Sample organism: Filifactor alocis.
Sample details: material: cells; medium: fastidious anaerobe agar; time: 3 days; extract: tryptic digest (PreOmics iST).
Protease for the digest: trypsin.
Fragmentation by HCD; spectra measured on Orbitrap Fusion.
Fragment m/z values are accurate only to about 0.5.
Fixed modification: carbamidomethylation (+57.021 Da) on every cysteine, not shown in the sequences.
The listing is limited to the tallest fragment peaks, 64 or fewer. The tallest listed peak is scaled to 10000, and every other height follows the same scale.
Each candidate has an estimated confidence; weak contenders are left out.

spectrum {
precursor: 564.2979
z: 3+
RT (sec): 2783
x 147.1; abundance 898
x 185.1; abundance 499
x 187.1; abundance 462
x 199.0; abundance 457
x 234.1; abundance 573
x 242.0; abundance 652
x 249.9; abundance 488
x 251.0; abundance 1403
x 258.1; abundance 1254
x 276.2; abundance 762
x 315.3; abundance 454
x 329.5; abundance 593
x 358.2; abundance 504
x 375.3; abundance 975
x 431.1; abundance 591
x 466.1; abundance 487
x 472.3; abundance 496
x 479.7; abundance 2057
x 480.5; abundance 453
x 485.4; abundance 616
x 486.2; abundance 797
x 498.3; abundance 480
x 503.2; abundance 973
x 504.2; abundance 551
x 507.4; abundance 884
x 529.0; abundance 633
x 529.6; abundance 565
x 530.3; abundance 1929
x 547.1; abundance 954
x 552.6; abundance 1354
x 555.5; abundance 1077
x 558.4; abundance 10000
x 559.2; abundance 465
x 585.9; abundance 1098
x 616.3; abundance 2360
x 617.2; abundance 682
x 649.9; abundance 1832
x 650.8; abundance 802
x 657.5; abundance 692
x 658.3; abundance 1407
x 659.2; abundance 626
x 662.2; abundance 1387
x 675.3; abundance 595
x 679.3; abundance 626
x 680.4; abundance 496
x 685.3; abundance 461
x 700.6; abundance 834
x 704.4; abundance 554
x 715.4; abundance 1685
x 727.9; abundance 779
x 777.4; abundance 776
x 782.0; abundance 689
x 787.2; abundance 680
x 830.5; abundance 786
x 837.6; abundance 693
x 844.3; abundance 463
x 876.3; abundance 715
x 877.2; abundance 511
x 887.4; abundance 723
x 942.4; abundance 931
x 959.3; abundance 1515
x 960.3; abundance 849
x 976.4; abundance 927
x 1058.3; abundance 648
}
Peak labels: 147.1 (y1 +K) | 276.2 (y2 +E) | 375.3 (y3 +V) | 503.2 (y4 +Q) | 616.3 (y5 +I) | 715.4 (y6 +V) | 830.5 (y7 +D) | 887.4 (y8 +G) | 700.6 (y12^2) | 782.0 (y13^2 +Y) | 547.1 (b4) | 675.3 (b5 +Q) | 976.4 (b8 +EGD) | 258.1 (y2-H2O) | 486.2 (y4-NH3) | 530.3 (b4-NH3) | 658.3 (b5-NH3) | 844.3 (b7-NH3) | 479.7 (b8-H2O^2) | 585.9 (b10-H2O^2) | 649.9 (b11-H2O^2) | 558.4 (precursor-H2O^3) | 617.2 (y5+i) | 659.2 (b5-NH3+i)
Sequence: QYRVQEGDVIQVEK [0.99]
Mods: none | Chemical formula: C73H119N21O25 | Calculated monoisotopic mass: 1689.8686 Da | Error: +1.9 ppm | Explained intensity: 56% | Bonds covered: 12 of 13 | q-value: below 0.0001 | Protein match: Large ribosomal subunit protein bL21 (rplU, D6GS76) | Taxon: Filifactor alocis | Neutral mass: 1689.872 Da